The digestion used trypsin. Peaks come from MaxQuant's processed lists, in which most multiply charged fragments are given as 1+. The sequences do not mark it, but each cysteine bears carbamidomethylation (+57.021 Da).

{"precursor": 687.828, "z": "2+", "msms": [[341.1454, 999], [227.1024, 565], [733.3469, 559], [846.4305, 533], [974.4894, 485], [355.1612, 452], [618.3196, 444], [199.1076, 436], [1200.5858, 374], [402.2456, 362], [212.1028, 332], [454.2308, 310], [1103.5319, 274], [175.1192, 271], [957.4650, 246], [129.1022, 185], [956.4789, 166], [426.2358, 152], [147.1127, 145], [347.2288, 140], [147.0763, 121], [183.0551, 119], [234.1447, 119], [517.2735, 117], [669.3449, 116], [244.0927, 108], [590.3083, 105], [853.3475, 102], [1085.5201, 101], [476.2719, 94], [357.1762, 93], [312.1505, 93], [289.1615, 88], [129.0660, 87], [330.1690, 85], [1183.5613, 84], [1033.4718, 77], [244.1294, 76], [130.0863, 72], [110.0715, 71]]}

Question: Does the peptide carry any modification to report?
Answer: No.

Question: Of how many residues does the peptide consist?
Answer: Number of residues: 12.

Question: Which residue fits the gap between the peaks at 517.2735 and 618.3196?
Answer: Difference 101.0461, in line with threonine (T) (residue mass 101.0477).

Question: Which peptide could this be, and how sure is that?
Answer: SSPEQLDTDLNR
Assignment confidence: high
Next best: none found

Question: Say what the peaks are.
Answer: 175.1192: y1; 289.1615: y2; 402.2456: y3; 517.2735: y4; 618.3196: y5; 733.3469: y6; 846.4305: y7; 974.4894: y8; 1103.5319: y9; 1200.5858: y10; 956.4789: y8-H2O; 957.4650: y8-NH3; 1085.5201: y9-H2O; 1183.5613: y10-NH3; 147.0763: a2; 244.1294: a3; 199.1076: PE-CO internal; 227.1024: PE internal; 355.1612: PEQ internal; 357.1762: QLD internal

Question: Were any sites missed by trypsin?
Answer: None.